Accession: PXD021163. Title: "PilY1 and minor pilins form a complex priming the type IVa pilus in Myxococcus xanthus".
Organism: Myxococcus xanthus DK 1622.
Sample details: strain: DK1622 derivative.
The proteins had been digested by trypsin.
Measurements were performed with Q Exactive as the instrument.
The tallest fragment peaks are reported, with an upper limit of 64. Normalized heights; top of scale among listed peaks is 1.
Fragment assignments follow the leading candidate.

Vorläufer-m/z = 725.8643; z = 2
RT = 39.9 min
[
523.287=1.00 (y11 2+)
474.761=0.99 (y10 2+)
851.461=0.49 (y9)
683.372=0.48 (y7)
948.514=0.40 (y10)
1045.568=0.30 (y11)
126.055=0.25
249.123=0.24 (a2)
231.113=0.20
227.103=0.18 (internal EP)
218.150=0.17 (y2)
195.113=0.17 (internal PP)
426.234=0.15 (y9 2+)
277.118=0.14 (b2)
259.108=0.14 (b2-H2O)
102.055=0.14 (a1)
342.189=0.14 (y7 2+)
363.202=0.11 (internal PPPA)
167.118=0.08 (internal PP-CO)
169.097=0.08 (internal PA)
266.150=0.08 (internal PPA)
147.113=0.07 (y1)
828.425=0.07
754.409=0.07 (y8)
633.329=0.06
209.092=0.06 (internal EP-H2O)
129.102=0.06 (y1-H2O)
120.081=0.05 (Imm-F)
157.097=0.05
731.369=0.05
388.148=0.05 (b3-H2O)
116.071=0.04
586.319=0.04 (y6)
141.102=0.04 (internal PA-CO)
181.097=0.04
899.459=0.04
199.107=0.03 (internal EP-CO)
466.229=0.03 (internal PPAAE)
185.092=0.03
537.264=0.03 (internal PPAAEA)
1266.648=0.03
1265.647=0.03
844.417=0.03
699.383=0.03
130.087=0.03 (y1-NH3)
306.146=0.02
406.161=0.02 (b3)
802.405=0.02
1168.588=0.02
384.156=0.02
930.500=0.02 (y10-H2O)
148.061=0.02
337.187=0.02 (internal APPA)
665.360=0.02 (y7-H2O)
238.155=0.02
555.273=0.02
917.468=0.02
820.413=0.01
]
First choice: EFEPPPAPPAAEAK
Reliability: confident, 99%
Precursor error: +0.0 ppm | Backbone bonds with an ion: 9 of 13 | Source protein: OB-fold nucleic acid binding domain protein (MXAN_2808, Q1D8J8) | Protein positions: 103-116 | Neutral mass: 1449.714 Da | Residues whose order the peaks leave open: E1-F2, P9-E12